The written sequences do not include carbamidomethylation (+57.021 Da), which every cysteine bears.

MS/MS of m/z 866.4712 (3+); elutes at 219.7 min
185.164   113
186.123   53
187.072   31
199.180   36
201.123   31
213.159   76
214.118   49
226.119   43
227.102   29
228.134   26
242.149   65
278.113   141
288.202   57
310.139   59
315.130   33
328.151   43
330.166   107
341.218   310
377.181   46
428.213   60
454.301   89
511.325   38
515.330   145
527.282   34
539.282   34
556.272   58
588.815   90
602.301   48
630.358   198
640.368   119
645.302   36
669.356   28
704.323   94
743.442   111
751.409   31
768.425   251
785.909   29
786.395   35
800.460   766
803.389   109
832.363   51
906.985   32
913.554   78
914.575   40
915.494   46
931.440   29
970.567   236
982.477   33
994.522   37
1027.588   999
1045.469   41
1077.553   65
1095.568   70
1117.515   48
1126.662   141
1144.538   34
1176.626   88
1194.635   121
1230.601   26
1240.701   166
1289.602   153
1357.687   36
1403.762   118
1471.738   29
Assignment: VIQLGEQPETVYNVGGLGIDNILR, 99%
Modified residues: none
Theoretical neutral mass: 2596.3861 Da
Precursor error: +2.2 ppm
Backbone bonds with an ion: 19 of 23
Measured neutral mass: 2596.392 Da
Fragment annotation: 288.202 = y(2) +LR | 515.330 = y(4) +NI | 630.358 = y(5) +D | 743.442 = y(6) +I | 800.460 = y(7) +G | 913.554 = y(8) +L | 970.567 = y(9) +G | 1027.588 = y(10) +G | 1126.662 = y(11) +V | 1240.701 = y(12) +N | 1403.762 = y(13) +Y | 915.494 = y(17)++ | 213.159 = b(2) +VI | 341.218 = b(3) +Q | 454.301 = b(4) +L | 511.325 = b(5) +G | 640.368 = b(6) +E | 768.425 = b(7) +Q | 994.522 = b(9) +PE | 1095.568 = b(10) +T | 1194.635 = b(11) +V | 1357.687 = b(12) +Y | 1471.738 = b(13) +N | 906.985 = y(17)-NH3++ | 1077.553 = b(10)-H2O | 1176.626 = b(11)-H2O | 185.164 = a(2) | 186.123 = internal-NV-CO | 187.072 = internal-GE | 201.123 = internal-TV | 214.118 = internal-NV | 226.119 = internal-QP | 227.102 = internal-PE | 228.134 = internal-NI | 242.149 = internal-IQ | 278.113 = internal-YN | 310.139 = internal-PET-H2O | 315.130 = internal-GEQ | 328.151 = internal-PET | 330.166 = internal-ETV | 377.181 = internal-VYN | 428.213 = internal-QLGE | 704.323 = internal-PETVYN

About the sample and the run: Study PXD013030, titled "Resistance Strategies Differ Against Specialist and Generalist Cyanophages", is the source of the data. Proteins were cut into peptides with trypsin. Acquisition details: instrument Q Exactive, fragmentation HCD.